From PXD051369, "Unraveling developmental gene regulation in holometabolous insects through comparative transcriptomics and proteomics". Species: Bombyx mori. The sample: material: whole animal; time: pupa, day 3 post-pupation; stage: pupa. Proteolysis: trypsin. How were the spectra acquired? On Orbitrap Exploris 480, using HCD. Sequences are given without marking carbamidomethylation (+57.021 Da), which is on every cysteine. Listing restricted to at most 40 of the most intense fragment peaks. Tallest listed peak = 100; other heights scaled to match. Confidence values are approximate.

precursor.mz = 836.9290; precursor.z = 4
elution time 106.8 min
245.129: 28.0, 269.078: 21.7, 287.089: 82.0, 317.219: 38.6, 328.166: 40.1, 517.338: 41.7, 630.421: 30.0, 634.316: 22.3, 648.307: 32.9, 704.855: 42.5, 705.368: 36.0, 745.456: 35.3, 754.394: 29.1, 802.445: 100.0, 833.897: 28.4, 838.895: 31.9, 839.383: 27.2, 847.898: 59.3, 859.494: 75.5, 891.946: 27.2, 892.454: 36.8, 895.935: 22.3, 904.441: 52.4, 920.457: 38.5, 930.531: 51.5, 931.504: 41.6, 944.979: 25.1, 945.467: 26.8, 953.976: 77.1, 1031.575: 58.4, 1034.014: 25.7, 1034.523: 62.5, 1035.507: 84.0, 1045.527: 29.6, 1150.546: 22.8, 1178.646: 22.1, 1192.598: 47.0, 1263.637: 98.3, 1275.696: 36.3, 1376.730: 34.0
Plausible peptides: no peptide assigned